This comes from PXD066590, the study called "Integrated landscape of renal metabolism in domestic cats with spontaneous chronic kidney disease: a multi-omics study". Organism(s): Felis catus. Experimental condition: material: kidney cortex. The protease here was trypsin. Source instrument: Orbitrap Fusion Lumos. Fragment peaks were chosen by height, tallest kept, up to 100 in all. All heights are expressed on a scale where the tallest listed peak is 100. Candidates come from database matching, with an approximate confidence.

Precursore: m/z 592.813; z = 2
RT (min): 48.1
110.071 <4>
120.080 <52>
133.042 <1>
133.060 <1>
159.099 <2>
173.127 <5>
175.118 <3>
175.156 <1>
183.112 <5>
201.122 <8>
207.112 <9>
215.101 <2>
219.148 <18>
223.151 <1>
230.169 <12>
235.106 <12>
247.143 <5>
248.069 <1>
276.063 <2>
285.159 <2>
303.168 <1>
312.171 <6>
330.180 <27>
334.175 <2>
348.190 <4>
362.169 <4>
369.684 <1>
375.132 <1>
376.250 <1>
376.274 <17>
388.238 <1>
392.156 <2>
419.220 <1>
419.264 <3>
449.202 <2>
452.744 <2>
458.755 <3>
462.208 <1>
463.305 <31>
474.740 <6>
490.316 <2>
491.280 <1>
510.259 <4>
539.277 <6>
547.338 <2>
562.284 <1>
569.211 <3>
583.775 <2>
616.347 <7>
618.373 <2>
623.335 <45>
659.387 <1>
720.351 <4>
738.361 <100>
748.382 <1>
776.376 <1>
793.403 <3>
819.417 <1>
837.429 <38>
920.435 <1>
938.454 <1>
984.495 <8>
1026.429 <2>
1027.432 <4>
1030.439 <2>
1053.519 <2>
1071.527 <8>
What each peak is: 120.080 Imm-F | 133.042 Imm-C(cam) | 173.127 a2 | 183.112 b2-H2O | 201.122 b2 | 207.112 int SF-CO | 215.101 int VD | 219.148 int FV-CO | 230.169 whole tag | 235.106 int SF | 247.143 int FV | 248.069 int C(cam)S | 276.063 int DC(cam) | 330.180 b3-H2O | 334.175 int SFV | 348.190 b3 | 362.169 int FVD | 369.684 y4^2 | 375.132 int VDC(cam) | 376.274 y1 | 419.220 y5^2 | 449.202 int SFVD | 463.305 y2 | 562.284 b5 | 623.335 y3 | 720.351 y4-H2O | 738.361 y4 | 819.417 y5-H2O | 837.429 y5 | 984.495 y6 | 1053.519 y7-H2O | 1071.527 y7
Likeliest peptide: ISFVDC(cam)SK(tmt) (0.99)
Modifications: carbamidomethylation on C6 and a TMT 6/10/11-plex tag on K8 | Molecular formula: C49[13C]4H86N11[15N]O16S | Calculated monoisotopic mass: 1183.6110 Da | Explained intensity: 83% | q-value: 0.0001 | Source protein: Cystathionine gamma-lyase (CTH, A0ABI7Y2U1) | Residues: 132-139 | Order not fixed by the main ion series: none